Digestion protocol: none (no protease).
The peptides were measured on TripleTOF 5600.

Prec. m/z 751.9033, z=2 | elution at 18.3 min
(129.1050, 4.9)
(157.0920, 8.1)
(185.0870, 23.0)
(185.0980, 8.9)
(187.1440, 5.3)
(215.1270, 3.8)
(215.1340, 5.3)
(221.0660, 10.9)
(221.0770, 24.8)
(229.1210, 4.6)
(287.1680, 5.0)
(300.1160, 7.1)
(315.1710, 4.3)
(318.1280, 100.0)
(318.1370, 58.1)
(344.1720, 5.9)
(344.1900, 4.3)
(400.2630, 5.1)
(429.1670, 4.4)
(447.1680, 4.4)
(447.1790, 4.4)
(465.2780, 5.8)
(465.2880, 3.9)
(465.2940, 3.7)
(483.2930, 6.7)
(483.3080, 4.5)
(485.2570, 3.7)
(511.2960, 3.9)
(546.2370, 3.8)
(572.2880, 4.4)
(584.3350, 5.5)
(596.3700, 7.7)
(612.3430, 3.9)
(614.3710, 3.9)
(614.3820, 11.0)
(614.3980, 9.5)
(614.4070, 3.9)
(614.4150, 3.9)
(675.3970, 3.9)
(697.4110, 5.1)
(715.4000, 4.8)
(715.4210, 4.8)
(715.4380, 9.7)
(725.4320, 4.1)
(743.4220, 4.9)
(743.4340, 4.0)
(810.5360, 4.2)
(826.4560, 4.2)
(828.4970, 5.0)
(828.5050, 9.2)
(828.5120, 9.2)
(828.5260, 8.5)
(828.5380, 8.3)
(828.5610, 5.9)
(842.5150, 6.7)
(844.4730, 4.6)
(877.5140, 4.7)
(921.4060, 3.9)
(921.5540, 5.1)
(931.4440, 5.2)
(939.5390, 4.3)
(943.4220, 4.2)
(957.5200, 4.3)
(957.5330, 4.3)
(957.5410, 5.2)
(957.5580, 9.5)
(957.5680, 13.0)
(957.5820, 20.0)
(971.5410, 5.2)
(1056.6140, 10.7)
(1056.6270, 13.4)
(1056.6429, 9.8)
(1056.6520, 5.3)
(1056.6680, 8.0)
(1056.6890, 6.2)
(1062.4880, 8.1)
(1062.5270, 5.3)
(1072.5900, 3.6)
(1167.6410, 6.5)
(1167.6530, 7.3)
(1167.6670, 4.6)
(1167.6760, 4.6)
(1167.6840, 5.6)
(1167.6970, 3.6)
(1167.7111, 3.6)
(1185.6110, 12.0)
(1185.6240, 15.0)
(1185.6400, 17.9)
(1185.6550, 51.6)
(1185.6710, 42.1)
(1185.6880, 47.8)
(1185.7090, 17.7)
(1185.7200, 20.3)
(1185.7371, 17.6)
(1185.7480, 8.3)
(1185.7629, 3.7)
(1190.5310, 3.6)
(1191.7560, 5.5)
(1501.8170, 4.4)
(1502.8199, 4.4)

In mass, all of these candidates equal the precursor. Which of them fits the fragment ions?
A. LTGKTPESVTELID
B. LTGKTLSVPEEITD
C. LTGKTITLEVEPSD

LTGKTITLEVEPSD, labeled C.

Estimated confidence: very strong
Ion assignments:
221.0770 → y2
318.1280 → y3
447.1680 → y4
546.2370 → y5
215.1340 → b2
400.2630 → b4
614.3820 → b6
715.4380 → b7
828.5120 → b8
957.5580 → b9
1056.6270 → b10
1185.6710 → b11
300.1160 → y3-H2O
429.1670 → y4-H2O
483.2930 → b5-H2O
596.3700 → b6-H2O
697.4110 → b7-H2O
939.5390 → b9-H2O
1167.6670 → b11-H2O
584.3350 → b11-H2O++
187.1440 → a2
287.1680 → internal TGK